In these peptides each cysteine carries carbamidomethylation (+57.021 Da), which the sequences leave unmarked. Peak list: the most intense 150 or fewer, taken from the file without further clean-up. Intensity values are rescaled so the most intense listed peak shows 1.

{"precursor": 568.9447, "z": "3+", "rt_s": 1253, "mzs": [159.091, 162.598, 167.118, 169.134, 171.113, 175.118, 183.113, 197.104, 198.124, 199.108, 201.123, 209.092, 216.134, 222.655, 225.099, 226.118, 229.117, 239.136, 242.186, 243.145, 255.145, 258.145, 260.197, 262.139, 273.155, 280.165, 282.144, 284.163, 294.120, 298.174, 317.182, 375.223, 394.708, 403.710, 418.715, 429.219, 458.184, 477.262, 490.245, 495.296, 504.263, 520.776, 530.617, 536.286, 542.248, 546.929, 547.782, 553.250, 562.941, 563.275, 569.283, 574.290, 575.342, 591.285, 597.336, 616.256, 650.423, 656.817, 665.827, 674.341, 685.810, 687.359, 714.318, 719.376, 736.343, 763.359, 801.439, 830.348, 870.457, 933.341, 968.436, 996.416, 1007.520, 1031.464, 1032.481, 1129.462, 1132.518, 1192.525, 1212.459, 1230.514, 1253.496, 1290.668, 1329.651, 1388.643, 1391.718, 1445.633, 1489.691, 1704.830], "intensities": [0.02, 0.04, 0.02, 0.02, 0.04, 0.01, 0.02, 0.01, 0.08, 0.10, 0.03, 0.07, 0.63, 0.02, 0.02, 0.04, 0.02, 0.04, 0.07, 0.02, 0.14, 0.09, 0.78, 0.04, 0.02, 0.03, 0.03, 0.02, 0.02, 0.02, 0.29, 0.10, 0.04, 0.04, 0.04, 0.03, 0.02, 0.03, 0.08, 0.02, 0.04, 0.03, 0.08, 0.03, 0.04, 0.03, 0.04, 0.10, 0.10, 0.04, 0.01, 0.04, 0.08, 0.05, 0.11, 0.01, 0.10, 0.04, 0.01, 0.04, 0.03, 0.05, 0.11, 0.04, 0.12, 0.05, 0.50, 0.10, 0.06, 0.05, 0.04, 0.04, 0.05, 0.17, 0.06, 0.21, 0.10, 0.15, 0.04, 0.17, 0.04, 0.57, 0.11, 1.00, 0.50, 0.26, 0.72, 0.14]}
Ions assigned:
  183.11 internal-TV-H2O
  197.10 internal-SH-CO
  198.12 b2-H2O
  199.11 b2-NH3
  201.12 internal-TV
  216.13 b2
  225.10 internal-SH
  229.12 internal-DI
  242.19 y2-H2O
  260.20 y2
  280.17 internal-TPV-H2O
  284.16 internal-PVS
  298.17 internal-TPV
  317.18 b3
  375.22 y3
  403.71 b8-H3PO4^2
  495.30 b5-H2O
  504.26 y9-H3PO4^2
  536.29 p-H3PO4^3
  542.25 internal-PETVD
  547.78 y10-H3PO4^2
  553.25 y9^2
  562.94 p-H2O^3
  563.28 p-H2O^3 13C
  575.34 y5
  687.36 y6-NH3
  714.32 b13-H2O^2
  719.38 b7-H2O
  736.34 y13-H2O^2
  801.44 y7
  870.46 y8-H3PO4
  968.44 y8
  1007.52 y9-H3PO4
  1192.53 y10
  1290.67 y12-H3PO4
  1388.64 y12
  1391.72 y13-H3PO4
  1445.63 b13
  1489.69 y13
  1704.83 p
Ranked matches: {"SKTPVSHS(+79.97)PETVDIK": 0.99}
Modifications: phosphorylation on S8; Chemical formula: C70H118N19O28P; Monoisotopic mass: 1703.8131 Da; Precursor error: -0.5 ppm; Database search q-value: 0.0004

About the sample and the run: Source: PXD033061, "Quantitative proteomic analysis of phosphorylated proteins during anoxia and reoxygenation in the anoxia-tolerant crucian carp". Organism(s): Carassius carassius. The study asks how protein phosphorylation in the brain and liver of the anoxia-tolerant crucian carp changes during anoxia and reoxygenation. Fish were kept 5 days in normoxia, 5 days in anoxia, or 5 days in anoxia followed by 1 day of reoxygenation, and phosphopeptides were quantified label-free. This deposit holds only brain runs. Sample conditions: material: brain; extract: phosphopeptides (TiO2 enrichment). Cleavage enzyme: trypsin. Run on Q Exactive.